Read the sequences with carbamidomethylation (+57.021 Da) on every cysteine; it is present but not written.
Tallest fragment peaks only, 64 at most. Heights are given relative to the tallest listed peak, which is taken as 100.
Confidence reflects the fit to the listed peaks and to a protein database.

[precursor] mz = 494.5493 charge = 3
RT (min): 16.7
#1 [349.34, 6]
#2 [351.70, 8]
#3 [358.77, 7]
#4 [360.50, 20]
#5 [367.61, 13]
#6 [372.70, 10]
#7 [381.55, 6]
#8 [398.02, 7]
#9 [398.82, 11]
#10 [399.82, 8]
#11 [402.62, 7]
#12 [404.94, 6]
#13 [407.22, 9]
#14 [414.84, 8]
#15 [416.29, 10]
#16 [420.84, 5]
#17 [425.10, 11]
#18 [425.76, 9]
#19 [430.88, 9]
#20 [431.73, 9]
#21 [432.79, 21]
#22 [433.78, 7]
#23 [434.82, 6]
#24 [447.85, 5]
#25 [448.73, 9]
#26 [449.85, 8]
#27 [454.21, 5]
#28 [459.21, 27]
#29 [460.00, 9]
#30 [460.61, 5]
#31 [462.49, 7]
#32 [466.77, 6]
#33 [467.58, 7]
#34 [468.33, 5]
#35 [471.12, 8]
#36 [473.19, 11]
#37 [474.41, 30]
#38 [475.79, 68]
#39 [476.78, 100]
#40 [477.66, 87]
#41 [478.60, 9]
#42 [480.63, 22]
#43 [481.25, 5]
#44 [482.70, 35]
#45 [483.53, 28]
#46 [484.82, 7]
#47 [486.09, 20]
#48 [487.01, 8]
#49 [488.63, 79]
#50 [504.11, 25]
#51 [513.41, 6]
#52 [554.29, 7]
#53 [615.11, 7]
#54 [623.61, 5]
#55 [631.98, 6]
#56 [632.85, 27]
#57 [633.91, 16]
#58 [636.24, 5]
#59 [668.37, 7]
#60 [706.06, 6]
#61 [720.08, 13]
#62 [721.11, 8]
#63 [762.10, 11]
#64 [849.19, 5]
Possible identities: {"AM[Oxidation]THASFSEENNK": 0.99}
Modifications: oxidation on M2
Formula: C60H92N18O24S
Monoisotopic mass: 1480.6253 Da
Explained intensity: 24%
Bond coverage: 3 of 12
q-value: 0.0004
Neutral mass: 1480.626 Da
Residues the ladder does not order: A1-F7, E10-K13
Labelled peaks:
#1 [349.34, 6] ?
#2 [351.70, 8] ?
#3 [358.77, 7] ?
#4 [360.50, 20] y6++
#5 [367.61, 13] ?
#6 [372.70, 10] b7-H2O++
#7 [381.55, 6] b7++
#8 [398.02, 7] ?
#9 [398.82, 11] ?
#10 [399.82, 8] ?
#11 [402.62, 7] ?
#12 [404.94, 6] ?
#13 [407.22, 9] ?
#14 [414.84, 8] ?
#15 [416.29, 10] ?
#16 [420.84, 5] ?
#17 [425.10, 11] b8++ or y7-H2O++
#18 [425.76, 9] ?
#19 [430.88, 9] ?
#20 [431.73, 9] ?
#21 [432.79, 21] ?
#22 [433.78, 7] ?
#23 [434.82, 6] ?
#24 [447.85, 5] ?
#25 [448.73, 9] ?
#26 [449.85, 8] ?
#27 [454.21, 5] ?
#28 [459.21, 27] ?
#29 [460.00, 9] ?
#30 [460.61, 5] ?
#31 [462.49, 7] ?
#32 [466.77, 6] ?
#33 [467.58, 7] ?
#34 [468.33, 5] ?
#35 [471.12, 8] ?
#36 [473.19, 11] ?
#37 [474.41, 30] ?
#38 [475.79, 68] ?
#39 [476.78, 100] ?
#40 [477.66, 87] ?
#41 [478.60, 9] ?
#42 [480.63, 22] b9-H2O++
#43 [481.25, 5] ?
#44 [482.70, 35] ?
#45 [483.53, 28] ?
#46 [484.82, 7] ?
#47 [486.09, 20] y4-H2O
#48 [487.01, 8] ?
#49 [488.63, 79] parent-H2O+++
#50 [504.11, 25] y4
#51 [513.41, 6] ?
#52 [554.29, 7] ?
#53 [615.11, 7] ?
#54 [623.61, 5] ?
#55 [631.98, 6] ?
#56 [632.85, 27] ?
#57 [633.91, 16] ?
#58 [636.24, 5] ?
#59 [668.37, 7] ?
#60 [706.06, 6] ?
#61 [720.08, 13] y6
#62 [721.11, 8] y6 13C
#63 [762.10, 11] b7
#64 [849.19, 5] b8

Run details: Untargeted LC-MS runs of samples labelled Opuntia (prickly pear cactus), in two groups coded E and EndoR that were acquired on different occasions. The peptides result from digestion with trypsin. Fragmented by CID. Expect fragment mass errors of up to 0.5 m/z.